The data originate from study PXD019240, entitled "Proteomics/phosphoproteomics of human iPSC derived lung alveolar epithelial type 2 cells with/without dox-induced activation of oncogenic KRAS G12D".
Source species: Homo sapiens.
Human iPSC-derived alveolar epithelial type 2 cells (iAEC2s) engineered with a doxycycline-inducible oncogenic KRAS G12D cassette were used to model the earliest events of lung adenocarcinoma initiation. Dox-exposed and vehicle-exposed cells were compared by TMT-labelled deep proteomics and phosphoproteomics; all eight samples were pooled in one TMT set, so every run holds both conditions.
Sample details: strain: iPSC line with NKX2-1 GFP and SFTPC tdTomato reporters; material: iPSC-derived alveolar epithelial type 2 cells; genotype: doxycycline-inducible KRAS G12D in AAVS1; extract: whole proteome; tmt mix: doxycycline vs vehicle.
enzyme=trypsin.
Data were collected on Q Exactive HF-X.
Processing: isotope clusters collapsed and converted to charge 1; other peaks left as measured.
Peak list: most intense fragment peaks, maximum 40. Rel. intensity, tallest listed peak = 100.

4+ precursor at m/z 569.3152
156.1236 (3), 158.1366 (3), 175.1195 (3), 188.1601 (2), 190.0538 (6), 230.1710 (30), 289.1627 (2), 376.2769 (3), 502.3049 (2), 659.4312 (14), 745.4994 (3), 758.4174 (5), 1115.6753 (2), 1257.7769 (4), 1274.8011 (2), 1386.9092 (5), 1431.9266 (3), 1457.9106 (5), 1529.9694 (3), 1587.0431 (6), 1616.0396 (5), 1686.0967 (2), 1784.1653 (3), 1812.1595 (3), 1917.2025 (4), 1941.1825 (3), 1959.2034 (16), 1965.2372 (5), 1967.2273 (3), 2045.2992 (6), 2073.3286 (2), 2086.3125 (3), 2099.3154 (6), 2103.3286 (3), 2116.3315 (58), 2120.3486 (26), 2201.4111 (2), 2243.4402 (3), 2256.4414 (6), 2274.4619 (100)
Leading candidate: [+42.0106]-M[+15.9949]NNQK[+229.1629]QQK[+229.1629]PTLSGQR [very likely, 90%]
Cleavages seen: 4 of 14 | Neutral mass: 2273.232 Da | Order not shown by the fragments: N2-Q7, P9-Q14
Explained peaks:
- y1, 175.1195
- b1, 190.0538
- intact tag, 230.1710
- y7, 758.4174
- y8, 1115.6753